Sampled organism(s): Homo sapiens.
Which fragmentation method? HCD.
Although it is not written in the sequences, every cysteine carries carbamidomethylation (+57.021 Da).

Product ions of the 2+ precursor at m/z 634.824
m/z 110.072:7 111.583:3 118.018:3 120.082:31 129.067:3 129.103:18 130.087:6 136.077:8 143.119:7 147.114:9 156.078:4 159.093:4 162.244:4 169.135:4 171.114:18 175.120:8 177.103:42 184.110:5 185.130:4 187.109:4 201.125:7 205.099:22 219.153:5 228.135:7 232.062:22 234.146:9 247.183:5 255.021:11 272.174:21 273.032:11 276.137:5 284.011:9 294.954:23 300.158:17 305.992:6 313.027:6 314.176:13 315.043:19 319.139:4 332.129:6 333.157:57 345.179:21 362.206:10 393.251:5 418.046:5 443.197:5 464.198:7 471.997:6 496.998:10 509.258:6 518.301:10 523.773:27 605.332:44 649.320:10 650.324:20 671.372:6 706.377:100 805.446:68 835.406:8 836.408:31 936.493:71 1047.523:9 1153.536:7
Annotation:
- y1, 147.114
- y2, 234.146
- y3, 362.206
- y5, 518.301
- y6, 605.332
- y7, 706.377
- y8, 805.446
- y9, 936.493
- b2, 205.099
- b3, 333.157
- b4, 464.198
- y1-H2O, 129.103
- y1-NH3, 130.087
- y3-NH3, 345.179
- y10-NH3, 1047.523
- y10-H2O^2+, 523.773
- a2, 177.103
- int VT, 201.125
- int VQ, 228.135
- int FQ, 276.137
- immonium F, 120.082
Leading candidate: GFQMVTSGVQSK [very high, 99%]
Chemical formula: C54H89N15O18S | Calculated mass: 1267.6231 Da | Matched intensity: 60% | Bonds covered: 9 of 11 | Protein match: BOS complex subunit NCLN (NCLN, Q969V3) | Species: Homo sapiens | Order not shown by the fragments: G1-F2, G8-V9